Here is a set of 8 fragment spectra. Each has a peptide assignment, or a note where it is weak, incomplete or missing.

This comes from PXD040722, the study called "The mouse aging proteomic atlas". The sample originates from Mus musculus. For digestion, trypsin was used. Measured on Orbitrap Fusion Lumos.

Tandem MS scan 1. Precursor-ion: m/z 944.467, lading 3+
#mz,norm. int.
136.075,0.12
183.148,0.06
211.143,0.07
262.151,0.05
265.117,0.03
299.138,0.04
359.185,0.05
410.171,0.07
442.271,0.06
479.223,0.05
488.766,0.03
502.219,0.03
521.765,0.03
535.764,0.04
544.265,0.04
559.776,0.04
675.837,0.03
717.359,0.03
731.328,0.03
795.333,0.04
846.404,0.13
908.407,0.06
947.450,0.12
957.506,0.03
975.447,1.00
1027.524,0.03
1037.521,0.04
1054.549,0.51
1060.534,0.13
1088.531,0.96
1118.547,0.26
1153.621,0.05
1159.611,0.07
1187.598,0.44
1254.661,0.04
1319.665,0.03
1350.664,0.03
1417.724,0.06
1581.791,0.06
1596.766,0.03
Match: none found
Observed mass: 2830.379 Da

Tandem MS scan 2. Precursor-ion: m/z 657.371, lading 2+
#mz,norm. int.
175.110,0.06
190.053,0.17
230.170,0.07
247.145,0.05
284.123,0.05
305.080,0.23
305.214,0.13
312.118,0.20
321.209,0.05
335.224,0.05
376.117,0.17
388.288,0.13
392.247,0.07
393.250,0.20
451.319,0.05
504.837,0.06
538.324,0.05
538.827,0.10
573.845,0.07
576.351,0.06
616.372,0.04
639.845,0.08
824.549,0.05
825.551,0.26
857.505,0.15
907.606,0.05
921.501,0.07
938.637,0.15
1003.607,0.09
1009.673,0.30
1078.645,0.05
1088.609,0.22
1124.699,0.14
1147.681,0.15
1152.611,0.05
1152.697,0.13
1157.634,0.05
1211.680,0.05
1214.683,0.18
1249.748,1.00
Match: [Acetyl]-M[Oxidation]DRVRFK[TMTpro] - 25%
Observed mass: 1312.727 Da
Identified fragments: b1 (190.053); b2 (305.080); cleaved tag (305.214); y1 (451.319)

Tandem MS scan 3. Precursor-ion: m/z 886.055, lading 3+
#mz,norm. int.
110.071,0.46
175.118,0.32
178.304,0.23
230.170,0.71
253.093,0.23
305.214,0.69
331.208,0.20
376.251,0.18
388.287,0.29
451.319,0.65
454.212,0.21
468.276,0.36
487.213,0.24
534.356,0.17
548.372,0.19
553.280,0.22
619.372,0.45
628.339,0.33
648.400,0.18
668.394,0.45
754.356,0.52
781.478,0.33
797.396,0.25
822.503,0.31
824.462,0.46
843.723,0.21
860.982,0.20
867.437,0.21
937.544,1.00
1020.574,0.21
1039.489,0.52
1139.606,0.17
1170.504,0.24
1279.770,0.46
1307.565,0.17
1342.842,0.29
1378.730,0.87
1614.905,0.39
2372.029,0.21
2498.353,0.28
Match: [+304.2071]-C[+45.9877]VSNIGDM[+15.9949]VHDEEC[+45.9877]NM[+15.9949]K[+304.2071] - 85%
Observed mass: 2655.143 Da
Identified fragments: imm. H (110.071); cleaved tag (305.214); y1 (451.319); b1 (454.212); y5-NH3 2+ (487.213); y2-CH4SO (534.356); b2 (553.280); y3-CH4SO (648.400); b4 (754.356); y4-CH4SO (797.396); b5 (867.437); b7 (1039.489); y7-CH4SO (1170.504); y8-CH4SO (1307.565)

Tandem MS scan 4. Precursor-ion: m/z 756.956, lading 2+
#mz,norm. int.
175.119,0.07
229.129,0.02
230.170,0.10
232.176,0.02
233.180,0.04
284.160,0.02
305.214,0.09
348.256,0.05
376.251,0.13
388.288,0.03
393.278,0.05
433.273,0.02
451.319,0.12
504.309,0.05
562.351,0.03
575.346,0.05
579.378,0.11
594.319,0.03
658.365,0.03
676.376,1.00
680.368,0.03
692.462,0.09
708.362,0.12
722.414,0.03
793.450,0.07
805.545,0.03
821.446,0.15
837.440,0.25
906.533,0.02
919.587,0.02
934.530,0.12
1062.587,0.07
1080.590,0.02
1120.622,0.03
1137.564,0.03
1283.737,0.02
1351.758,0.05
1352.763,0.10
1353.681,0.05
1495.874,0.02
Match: unassigned
Observed mass: 1511.897 Da

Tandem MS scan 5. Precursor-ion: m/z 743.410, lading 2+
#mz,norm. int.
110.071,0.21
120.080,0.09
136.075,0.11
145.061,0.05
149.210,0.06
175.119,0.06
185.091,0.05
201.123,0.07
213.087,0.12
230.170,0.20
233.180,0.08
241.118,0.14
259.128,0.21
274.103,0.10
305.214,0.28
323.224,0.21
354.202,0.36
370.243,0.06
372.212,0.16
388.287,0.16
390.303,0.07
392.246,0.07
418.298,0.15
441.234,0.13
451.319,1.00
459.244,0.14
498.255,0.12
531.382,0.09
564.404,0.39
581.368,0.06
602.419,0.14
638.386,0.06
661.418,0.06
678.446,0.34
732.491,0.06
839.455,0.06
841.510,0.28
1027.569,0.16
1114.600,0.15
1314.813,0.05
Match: no confident match
Observed mass: 1484.805 Da

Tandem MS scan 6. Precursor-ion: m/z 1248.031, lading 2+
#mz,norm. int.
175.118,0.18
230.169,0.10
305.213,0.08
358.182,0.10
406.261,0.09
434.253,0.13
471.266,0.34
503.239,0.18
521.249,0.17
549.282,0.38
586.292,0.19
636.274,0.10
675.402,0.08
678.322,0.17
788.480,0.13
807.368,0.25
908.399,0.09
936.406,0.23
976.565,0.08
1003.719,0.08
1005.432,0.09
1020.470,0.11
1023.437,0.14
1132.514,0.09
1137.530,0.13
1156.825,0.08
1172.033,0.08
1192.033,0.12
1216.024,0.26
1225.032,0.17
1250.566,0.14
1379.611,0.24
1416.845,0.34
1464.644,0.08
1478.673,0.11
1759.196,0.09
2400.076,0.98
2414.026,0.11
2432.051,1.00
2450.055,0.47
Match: unidentified
Observed mass: 2494.047 Da

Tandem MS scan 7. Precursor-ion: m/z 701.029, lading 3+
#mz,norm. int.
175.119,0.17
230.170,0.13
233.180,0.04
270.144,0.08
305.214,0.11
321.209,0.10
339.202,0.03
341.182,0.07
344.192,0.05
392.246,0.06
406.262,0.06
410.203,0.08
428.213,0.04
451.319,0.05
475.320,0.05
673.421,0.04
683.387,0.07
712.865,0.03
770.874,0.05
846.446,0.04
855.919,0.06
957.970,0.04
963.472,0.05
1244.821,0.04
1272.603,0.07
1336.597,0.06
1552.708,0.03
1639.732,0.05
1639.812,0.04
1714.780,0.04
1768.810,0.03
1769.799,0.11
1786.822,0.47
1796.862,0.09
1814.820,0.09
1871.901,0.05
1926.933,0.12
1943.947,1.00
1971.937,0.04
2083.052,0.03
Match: unknown
Observed mass: 2100.065 Da

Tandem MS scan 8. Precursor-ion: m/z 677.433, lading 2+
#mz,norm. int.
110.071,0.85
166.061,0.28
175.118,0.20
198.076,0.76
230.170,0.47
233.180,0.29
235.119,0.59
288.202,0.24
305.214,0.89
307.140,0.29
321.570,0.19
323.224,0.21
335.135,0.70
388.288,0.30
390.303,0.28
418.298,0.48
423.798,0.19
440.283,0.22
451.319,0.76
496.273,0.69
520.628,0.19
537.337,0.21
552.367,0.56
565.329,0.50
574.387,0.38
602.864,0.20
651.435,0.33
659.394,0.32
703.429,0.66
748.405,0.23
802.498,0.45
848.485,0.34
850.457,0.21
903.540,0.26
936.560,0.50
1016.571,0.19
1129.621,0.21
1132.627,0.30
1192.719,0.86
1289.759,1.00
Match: [TMTpro]-LEGVVTK[TMTpro] - 35%
Observed mass: 1352.851 Da
Identified fragments: cleaved tag (305.214); a1 (390.303); b1 (418.298); y1 (451.319); y2 (552.367); y3 (651.435); b4 (703.429); b5 (802.498); b6 (903.540); y6 (936.560)